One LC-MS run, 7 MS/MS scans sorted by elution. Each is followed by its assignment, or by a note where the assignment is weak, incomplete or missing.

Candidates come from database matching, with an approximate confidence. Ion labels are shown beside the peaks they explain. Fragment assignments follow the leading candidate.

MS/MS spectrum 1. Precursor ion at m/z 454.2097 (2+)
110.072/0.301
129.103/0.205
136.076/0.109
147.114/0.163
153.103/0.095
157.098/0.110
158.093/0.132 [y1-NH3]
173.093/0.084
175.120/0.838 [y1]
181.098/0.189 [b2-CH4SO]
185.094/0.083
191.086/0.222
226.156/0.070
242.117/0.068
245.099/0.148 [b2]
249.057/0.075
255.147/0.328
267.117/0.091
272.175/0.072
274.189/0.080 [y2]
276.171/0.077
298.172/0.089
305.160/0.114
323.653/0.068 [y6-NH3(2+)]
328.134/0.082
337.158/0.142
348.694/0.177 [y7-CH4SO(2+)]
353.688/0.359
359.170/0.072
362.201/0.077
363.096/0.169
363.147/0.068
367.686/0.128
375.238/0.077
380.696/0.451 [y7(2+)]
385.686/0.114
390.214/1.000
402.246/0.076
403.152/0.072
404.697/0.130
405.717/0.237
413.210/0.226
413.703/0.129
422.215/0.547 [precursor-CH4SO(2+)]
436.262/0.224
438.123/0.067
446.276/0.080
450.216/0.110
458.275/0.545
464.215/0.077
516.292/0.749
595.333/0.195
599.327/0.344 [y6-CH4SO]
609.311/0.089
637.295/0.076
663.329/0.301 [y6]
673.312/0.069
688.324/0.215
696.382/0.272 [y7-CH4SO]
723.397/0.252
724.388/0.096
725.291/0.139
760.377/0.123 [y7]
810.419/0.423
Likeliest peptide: M[+15.9949]PGNAM[+15.9949]VR (prob. 98%)
Elemental formula: C35H62N12O12S2; Measured neutral mass: 906.405 Da

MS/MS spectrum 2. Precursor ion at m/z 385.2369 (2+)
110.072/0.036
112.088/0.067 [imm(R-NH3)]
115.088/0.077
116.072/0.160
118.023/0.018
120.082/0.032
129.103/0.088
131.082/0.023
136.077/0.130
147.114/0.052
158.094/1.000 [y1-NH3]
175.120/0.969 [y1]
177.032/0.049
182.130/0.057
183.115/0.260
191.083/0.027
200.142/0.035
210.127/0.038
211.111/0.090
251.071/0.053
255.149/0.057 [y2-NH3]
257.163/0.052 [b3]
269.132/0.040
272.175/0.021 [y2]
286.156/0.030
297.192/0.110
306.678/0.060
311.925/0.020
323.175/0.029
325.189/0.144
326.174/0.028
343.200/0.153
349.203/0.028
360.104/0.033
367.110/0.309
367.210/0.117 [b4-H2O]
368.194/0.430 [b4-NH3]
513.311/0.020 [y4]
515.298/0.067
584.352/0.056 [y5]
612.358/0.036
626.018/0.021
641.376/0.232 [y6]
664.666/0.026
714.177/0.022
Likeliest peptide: KGAQLPR (prob. 95%)
Elemental formula: C33H60N12O9; Measured neutral mass: 768.459 Da

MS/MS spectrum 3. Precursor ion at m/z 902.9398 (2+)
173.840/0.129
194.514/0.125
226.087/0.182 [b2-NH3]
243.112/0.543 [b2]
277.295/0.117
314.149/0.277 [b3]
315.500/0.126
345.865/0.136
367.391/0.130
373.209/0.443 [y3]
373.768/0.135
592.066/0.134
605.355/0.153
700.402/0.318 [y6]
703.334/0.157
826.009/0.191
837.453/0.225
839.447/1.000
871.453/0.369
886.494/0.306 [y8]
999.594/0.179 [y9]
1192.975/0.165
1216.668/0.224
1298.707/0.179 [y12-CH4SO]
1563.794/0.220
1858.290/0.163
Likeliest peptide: NQAEM[+15.9949]SELSVAQKPEK (prob. 90%)
Elemental formula: C74H125N21O29S; Measured neutral mass: 1803.865 Da

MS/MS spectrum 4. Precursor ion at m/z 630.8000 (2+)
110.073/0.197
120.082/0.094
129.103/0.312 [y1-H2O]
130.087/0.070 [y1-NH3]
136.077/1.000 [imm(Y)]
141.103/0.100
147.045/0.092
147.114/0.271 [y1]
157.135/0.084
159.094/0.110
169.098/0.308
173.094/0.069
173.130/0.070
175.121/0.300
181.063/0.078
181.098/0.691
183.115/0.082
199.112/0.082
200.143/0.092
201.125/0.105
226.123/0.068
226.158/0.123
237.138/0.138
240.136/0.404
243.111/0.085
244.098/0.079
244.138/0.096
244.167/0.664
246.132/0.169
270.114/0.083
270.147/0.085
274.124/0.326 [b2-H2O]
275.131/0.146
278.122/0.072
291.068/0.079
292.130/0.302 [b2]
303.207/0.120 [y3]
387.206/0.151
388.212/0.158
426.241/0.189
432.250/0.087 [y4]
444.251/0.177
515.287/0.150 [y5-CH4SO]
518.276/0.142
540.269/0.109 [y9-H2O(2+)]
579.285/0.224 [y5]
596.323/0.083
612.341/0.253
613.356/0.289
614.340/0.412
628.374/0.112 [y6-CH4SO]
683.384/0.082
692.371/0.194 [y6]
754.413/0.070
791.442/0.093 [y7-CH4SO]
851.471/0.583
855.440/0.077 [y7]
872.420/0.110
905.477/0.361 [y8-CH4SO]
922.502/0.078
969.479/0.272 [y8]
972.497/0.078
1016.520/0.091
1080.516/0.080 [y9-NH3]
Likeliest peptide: YQNYIM[+15.9949]EGVK (prob. 99%)
Elemental formula: C56H85N13O18S; Measured neutral mass: 1259.585 Da

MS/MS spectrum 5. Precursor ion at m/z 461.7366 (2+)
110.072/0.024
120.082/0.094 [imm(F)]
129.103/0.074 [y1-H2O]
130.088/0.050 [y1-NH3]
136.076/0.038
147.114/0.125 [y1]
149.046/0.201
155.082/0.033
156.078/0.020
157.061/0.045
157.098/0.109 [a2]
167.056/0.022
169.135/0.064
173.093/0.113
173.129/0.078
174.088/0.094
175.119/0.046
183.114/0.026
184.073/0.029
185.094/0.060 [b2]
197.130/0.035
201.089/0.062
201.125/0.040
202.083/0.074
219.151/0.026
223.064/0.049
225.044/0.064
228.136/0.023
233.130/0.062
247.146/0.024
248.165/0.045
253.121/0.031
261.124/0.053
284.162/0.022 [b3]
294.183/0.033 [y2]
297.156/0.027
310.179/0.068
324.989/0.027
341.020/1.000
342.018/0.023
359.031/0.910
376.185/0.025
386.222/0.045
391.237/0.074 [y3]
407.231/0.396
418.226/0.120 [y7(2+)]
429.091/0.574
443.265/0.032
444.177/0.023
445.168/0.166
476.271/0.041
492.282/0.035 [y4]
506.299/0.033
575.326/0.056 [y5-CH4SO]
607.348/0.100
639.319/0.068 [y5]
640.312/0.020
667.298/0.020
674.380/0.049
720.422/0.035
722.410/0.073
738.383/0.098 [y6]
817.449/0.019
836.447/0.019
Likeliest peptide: SPVM[+15.9949]TPFK (prob. 90%)
Elemental formula: C42H67N9O12S; Measured neutral mass: 921.459 Da

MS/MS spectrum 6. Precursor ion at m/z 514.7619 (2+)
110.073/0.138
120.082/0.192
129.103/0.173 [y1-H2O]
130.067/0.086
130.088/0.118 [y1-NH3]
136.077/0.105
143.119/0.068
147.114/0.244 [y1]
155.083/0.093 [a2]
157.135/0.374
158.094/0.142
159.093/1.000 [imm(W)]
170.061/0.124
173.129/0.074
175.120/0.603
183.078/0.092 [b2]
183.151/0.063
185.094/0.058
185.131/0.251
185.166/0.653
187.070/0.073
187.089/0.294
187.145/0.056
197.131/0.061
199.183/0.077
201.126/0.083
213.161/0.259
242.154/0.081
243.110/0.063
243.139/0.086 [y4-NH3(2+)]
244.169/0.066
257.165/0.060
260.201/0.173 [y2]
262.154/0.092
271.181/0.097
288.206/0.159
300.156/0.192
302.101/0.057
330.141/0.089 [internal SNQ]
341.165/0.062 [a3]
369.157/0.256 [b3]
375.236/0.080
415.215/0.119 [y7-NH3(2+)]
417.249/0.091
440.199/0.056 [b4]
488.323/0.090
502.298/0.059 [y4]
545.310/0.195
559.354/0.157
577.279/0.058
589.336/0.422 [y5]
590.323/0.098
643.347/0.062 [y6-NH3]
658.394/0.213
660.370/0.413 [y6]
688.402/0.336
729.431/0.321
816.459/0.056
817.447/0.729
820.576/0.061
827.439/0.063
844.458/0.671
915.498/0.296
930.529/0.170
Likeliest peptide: [-17.0265]-QAWASNQLK (prob. 99%)
Elemental formula: C46H69N13O14; Measured neutral mass: 1027.509 Da

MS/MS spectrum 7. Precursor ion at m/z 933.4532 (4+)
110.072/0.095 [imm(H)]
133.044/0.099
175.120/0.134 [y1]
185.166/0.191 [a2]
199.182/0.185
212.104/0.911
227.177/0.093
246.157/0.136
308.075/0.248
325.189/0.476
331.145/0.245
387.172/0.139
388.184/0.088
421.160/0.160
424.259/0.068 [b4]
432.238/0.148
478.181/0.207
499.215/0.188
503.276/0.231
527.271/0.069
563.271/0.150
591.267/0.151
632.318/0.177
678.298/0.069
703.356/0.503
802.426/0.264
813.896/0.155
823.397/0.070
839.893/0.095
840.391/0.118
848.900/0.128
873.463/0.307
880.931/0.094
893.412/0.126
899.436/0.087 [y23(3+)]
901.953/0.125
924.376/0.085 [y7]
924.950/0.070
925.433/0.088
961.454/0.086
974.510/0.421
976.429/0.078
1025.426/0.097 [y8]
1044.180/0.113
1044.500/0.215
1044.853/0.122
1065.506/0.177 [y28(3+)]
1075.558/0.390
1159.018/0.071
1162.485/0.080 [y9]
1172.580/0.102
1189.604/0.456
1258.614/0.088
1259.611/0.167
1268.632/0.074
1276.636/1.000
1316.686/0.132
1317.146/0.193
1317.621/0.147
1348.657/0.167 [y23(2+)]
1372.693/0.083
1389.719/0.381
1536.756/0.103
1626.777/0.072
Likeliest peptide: VIPNLPSEGQPALVEVHSM[+15.9949]EALLQHTSEQEEM[+15.9949]R (prob. 60%); else none of these (prob. 40%)
Measured neutral mass: 3729.784 Da

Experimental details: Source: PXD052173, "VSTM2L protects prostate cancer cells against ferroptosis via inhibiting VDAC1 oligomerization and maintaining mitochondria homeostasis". Sample source (organism): Homo sapiens. The study asks how VSTM2L regulates ferroptosis in prostate cancer cells through VDAC1. Flag-tagged VDAC1 or VSTM2L was immunoprecipitated from overexpressing LNCaP cells and co-precipitated proteins were identified by mass spectrometry. Sample conditions: strain: LNCaP; material: cells; health: prostate cancer; genotype: overexpression of 3xFlag-VSTM2L; treatment: anti-Flag pull-down of VSTM2L; extract: anti-Flag immunoprecipitate, gel bands. The digesting enzyme was trypsin. Fragment spectra were generated by HCD and measured on Q Exactive HF.